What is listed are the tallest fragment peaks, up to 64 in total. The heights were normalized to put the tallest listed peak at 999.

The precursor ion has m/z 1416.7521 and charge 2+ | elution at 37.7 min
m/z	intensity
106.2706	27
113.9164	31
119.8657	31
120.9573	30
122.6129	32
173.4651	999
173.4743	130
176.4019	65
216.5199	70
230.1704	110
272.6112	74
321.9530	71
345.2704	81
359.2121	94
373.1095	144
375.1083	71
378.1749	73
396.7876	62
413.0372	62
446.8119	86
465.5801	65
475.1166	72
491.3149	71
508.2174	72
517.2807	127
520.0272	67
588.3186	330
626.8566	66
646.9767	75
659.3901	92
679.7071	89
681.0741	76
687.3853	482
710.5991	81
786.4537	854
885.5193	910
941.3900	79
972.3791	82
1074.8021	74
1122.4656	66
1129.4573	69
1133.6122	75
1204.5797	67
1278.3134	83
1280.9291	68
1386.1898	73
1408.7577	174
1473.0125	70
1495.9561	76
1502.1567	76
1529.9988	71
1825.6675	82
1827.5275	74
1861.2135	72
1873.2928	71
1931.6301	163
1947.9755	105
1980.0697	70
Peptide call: [+229.1629]-EGTAVVVPGNVGDIGGMIATALSVYGR
Chance of being right: 0.90
Chemical formula: C121[13C]4H207N32[15N]O39S
Calculated monoisotopic mass: 2831.5054 Da
Error: -5.6 ppm
Bond coverage: 7 of 26
Protein match: Prohibitin-like protein (CTHT_0041710, G0SAB8)
Protein positions: 346-372
Protein's organism: Chaetomium thermophilum
Neutral mass: 2831.490 Da
Order not shown by the fragments: G2-T3, P8-D13, I14-R27
Peak labels:
230.1704 whole tag
359.2121 b1
378.1749 y3-NH3
517.2807 b3
588.3186 b4
659.3901 a5
687.3853 b5
786.4537 b6
885.5193 b7
1408.7577 y14
1947.9755 y20

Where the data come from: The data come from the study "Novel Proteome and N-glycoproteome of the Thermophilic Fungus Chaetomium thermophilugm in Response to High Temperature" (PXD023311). The sample was taken from Thermochaetoides thermophila. Conditions of this sample: strain: CGMCC 3.17990; material: mycelium; medium: CCM medium; time: 3 days growth; temperature: 30, 50 and 55 °C mixed in one TMT set; fraction: 6. Enzyme used for proteolysis: trypsin. Recorded with HCD fragmentation (instrument: Q Exactive Plus).